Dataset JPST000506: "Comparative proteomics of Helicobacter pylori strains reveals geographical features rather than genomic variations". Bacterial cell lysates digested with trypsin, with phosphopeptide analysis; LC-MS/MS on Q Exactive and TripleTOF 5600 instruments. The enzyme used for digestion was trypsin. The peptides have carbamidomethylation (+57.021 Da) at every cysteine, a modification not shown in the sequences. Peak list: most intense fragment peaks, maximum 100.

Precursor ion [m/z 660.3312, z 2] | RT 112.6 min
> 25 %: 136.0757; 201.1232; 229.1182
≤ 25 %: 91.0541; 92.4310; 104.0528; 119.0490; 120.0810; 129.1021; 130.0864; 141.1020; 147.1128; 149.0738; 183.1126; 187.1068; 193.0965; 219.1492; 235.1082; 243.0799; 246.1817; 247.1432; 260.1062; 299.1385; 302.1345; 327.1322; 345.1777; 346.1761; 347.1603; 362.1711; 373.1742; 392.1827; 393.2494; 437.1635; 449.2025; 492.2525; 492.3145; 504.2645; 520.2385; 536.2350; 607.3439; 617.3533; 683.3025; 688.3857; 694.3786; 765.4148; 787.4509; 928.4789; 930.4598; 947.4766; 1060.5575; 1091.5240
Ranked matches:
#1 DLYYASDVFVK, probability 0.99
Molecular formula: C63H90N12O19
Calculated mass: 1318.6445 Da
Precursor error: +2.5 ppm
Matched intensity: 77%
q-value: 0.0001
Precursor neutral mass: 1318.648 Da
Stretches of unproven order: D1-L2
Fragment ions: F immonium = 120.08; y1-18 = 129.10; y1-17 = 130.09; Y immonium = 136.08; y1 = 147.11; a2 = 201.12; int(VF-28) = 219.15; b2 = 229.12; int(YA) = 235.11; y2 = 246.18; int(VF) = 247.14; int(YY-28) = 299.14; int(SDV) = 302.13; int(YY) = 327.13; int(DVF) = 362.17; int(ASDV) = 373.17; b3 = 392.18; y3 = 393.25; int(YASD) = 437.16; int(SDVF) = 449.20; y4 = 492.31; y5 = 607.34; y6 = 694.38; y7 = 765.41; y8 = 928.48
Another precursor seems to contribute: MQLCVALDLEK, 2+, precursor 660.34. Ions: b2 = 260.11; y4 = 504.26; y5 = 617.35; y6 = 688.39; y7 = 787.45